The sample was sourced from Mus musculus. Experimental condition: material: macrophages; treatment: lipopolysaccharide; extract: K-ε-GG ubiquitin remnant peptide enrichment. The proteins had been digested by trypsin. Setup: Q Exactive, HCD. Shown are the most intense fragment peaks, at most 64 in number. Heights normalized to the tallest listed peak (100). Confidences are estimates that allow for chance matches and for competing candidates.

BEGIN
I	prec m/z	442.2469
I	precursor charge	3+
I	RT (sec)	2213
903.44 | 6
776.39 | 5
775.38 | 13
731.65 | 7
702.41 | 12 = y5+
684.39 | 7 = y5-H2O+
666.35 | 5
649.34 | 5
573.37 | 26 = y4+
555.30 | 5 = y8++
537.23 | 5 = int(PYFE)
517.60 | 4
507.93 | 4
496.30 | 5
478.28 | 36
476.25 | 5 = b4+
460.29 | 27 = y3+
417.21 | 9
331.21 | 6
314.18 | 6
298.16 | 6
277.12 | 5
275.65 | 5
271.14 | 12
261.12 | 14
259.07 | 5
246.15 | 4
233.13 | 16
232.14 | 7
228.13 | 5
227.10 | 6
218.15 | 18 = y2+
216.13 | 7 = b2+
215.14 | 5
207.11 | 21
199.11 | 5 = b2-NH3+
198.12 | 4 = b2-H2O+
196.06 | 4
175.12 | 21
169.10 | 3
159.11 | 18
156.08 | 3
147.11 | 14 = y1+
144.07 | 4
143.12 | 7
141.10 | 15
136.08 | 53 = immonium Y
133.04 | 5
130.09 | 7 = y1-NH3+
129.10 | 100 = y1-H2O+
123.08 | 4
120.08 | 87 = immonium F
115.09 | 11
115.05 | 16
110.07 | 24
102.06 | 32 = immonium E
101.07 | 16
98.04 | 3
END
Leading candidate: SKPYFELK[GG]AK
Probability: 99%
Molecular formula: C62H97N15O17
Monoisotopic mass: 1323.7187 Da
Mass error: +0.1 ppm
Backbone bonds with an ion: 7 of 9
Protein match: SH3 domain-binding protein 5 (Sh3bp5, Q9Z131)
Species: Mus musculus
Measured neutral mass: 1323.719 Da
Residues the ladder does not order: S1-K2, P3-Y4